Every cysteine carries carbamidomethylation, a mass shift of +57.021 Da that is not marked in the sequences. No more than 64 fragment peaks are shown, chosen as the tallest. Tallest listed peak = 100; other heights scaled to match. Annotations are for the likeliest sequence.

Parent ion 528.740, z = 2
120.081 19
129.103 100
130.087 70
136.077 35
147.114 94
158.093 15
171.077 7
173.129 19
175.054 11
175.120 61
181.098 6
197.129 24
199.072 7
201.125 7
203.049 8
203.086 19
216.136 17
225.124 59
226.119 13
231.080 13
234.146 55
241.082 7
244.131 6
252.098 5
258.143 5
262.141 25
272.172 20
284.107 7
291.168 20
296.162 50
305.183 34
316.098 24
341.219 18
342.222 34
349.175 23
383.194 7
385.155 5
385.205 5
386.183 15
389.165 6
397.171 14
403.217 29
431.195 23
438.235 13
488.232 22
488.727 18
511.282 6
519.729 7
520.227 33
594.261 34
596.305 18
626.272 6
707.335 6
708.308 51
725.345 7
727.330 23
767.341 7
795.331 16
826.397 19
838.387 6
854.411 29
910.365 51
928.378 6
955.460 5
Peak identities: {"y_1-H2O": 129.103, "y_1-NH3": 130.087, "immonium Y": 136.077, "y_1": 147.114, "a_2": 203.086, "b_2": 231.080, "y_2-H2O": 244.131, "y_2": 262.141, "y_3": 349.175, "b_4": 431.195, "prec-H2O++": 519.729, "prec-NH3++": 520.227, "b_5": 594.261, "y_5": 626.272, "b_6": 708.308, "y_6": 727.330, "a_7": 767.341, "b_7": 795.331, "y_7": 826.397, "b_8": 910.365}
First choice: M(ox)T(-h2o)VTYNSDK (highly likely)
Modifications: oxidation on M1 and dehydration on T2
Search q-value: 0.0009
Residues whose order the peaks leave open: M1-T2

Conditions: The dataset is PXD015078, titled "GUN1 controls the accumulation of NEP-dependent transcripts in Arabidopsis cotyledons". Sample organism: Arabidopsis thaliana. Digestion was done with trypsin. Acquired on Q Exactive.